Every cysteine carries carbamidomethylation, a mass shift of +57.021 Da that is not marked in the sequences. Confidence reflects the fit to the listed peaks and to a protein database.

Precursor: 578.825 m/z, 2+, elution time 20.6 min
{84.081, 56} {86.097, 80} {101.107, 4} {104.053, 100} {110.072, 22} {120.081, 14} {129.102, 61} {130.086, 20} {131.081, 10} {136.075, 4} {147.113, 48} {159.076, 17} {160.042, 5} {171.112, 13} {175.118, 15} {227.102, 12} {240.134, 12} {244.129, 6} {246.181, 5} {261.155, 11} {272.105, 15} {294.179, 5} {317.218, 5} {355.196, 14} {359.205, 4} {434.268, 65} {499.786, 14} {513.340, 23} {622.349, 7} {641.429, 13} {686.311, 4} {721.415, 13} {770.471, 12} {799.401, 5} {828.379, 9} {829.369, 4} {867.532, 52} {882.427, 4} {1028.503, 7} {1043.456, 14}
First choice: GTMPEKPVAVK
Confidence in the match: 0.99
Molecular formula: C51H89N13O15S; Monoisotopic mass: 1155.6322 Da; Matched intensity: 70%; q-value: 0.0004; Order taken from the database: G1-T2, P7-V8
What each peak is: 84.081 (Imm-K-NH3), 101.107 (Imm-K), 104.053 (Imm-M), 129.102 (y1-H2O), 130.086 (y1-NH3), 131.081 (a2), 147.113 (y1), 159.076 (b2), 171.112 (internal-VA), 227.102 (internal-PE), 246.181 (y2), 272.105 (b3-H2O), 317.218 (y3), 355.196 (internal-PEK), 434.268 (y8++), 499.786 (y9++), 513.340 (y5), 641.429 (y6), 770.471 (y7), 867.532 (y8)

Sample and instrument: Cleaved with trypsin. Which instrument? Q Exactive HF.